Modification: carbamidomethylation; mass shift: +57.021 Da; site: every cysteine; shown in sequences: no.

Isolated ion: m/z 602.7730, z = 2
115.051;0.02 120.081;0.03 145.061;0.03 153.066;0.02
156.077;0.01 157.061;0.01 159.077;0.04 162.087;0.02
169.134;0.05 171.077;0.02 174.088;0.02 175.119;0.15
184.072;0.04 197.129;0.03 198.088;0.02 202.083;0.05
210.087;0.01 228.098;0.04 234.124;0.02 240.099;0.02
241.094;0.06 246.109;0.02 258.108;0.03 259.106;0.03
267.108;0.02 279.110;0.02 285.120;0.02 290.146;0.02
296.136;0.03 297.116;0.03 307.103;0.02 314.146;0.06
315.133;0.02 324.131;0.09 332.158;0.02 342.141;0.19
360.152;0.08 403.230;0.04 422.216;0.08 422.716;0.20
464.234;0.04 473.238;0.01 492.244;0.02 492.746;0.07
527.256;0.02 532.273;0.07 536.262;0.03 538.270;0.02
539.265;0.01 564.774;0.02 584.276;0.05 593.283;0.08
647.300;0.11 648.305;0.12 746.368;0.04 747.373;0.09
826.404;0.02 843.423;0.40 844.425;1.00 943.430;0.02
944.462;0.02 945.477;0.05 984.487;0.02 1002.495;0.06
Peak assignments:
* 120.08 = immonium F
* 175.12 = y1
* 234.12 = a2
* 538.27 = y4
* 943.43 = y7
Peptide call: NFEEFPEHR
Match confidence: strong
Mods: none
Precursor mass error: +0.5 ppm
Protein match: Exportin-1 (xpo1a, A0AC58FXK8)
Location: 837-845
Organism: Danio rerio
Measured neutral mass: 1203.531 Da
Residues the ladder does not order: N1-F2, E3-F5, P6-H8

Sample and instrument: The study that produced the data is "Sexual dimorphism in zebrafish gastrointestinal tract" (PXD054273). Source organism: Danio rerio. Conditions of this sample: material: gastrointestinal tract. The protease used was trypsin. Measured on Q Exactive HF (HCD).